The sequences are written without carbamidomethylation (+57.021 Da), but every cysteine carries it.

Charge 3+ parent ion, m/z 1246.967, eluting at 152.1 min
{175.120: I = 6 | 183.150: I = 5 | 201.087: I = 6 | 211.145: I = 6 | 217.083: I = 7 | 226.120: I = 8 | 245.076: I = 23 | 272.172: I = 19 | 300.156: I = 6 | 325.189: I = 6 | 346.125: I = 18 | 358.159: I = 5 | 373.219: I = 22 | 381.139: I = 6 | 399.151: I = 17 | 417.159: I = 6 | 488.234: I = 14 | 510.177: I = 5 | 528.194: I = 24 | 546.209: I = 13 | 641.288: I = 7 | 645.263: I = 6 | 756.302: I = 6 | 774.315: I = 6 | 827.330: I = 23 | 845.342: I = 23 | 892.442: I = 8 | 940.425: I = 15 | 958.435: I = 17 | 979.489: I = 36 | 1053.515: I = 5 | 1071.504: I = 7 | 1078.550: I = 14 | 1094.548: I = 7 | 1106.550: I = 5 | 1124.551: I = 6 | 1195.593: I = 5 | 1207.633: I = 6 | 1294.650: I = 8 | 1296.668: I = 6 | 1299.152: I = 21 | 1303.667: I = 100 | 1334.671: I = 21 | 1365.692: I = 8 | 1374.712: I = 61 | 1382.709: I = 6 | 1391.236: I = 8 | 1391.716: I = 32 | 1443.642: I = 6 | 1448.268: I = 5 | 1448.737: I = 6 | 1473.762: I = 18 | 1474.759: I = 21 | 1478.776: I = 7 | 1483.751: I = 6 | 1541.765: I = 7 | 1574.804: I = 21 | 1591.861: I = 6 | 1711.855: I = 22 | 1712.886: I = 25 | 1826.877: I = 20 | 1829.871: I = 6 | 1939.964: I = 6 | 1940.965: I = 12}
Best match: EATDELDALLASLTENLIDHTVAPQVSSTSMITPR
Conf.: high, 99%
Could also be: none
PTMs: none
Source protein: Band 4.1-like protein 5 (EPB41L5, Q9HCM4)
Protein positions: 630-664
Measured neutral mass: 3737.879 Da
What each peak is: 175.12: y1, 272.17: y2, 373.22: y3, 892.44: y8, 979.49: y9, 1078.55: y10, 1303.67: y12, 1374.71: y13, 1473.76: y14, 1574.80: y15, 1711.86: y16, 1826.88: y17, 1939.96: y18, 1299.15: y24++, 1334.67: y25++, 1391.24: y26++, 201.09: b2, 417.16: b4, 546.21: b5, 774.32: b7, 845.34: b8, 958.44: b9, 1071.50: b10, 1382.71: y26-NH3++, 1474.76: y28-NH3++, 399.15: b4-H2O, 528.19: b5-H2O, 641.29: b6-H2O, 756.30: b7-H2O, 827.33: b8-H2O, 940.43: b9-H2O, 1053.52: b10-H2O, 1124.55: b11-H2O, 217.08: internal TD, 226.12: internal PQ, 245.08: internal DE, 300.16: internal LDA, 346.13: internal TDE, 358.16: internal DEL, 1940.97: y18 isotope

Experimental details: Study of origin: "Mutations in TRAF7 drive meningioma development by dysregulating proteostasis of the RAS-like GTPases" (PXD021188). This one is from Homo sapiens. Conditions of this sample: material: primary meningeal cells; extract: tryptic digest, total proteome. The enzyme used for digestion was trypsin. The spectra were recorded on Q Exactive HF.